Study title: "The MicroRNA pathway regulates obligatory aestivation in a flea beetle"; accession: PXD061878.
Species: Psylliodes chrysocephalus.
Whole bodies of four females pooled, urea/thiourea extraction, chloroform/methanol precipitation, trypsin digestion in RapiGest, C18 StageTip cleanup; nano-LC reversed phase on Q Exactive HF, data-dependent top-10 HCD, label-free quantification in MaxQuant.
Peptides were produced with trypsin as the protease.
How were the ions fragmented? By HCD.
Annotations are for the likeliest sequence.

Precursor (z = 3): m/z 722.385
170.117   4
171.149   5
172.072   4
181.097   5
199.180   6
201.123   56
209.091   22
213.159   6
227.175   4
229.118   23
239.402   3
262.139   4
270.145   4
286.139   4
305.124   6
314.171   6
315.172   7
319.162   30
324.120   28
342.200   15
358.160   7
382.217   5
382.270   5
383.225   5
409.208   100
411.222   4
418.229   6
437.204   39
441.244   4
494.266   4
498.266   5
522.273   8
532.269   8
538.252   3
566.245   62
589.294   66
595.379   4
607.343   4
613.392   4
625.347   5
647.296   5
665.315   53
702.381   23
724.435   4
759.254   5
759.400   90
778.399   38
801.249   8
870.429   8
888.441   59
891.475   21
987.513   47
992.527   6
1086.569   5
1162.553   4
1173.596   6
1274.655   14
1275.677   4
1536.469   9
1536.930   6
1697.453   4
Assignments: 262.139 -> y2 +DK, 319.162 -> y3 +G, 418.229 -> y4 +V, 532.269 -> y5 +N, 589.294 -> y6 +G, 702.381 -> y7 +L, 759.400 -> y8 +G, 888.441 -> y9 +E, 987.513 -> y10 +V, 494.266 -> y10++, 1086.569 -> y11 +V, 1173.596 -> y12 +S, 1274.655 -> y13 +T, 209.091 -> b2 +[Gln->pyro-Glu]-QP, 324.120 -> b3 +D, 437.204 -> b4 +I, 566.245 -> b5 +E, 665.315 -> b6 +V, 778.399 -> b7 +L, 891.475 -> b8 +L, 992.527 -> b9 +T, 870.429 -> y9-H2O, 647.296 -> b6-H2O, 181.097 -> a2, 409.208 -> a4, 538.252 -> a5, 172.072 -> int(GN), 199.180 -> int(LL-CO), 201.123 -> int(DI-CO), 213.159 -> int(VL), 227.175 -> int(LL), 229.118 -> int(DI), 286.139 -> int(VEG), 342.200 -> int(IEV), 358.160 -> int(DIE)
Candidates, best first:
* [Gln->pyro-Glu]-QPDIEVLLTSVVEGLGNVGDK, 99%
Modifications: cyclisation to pyroglutamate on the N-terminus; Theoretical neutral mass: 2164.1263 Da; Share of listed intensity explained: 87%; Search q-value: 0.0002; Precursor neutral mass: 2164.133 Da; Order not fixed by the main ion series: Q1-P2, D20-K21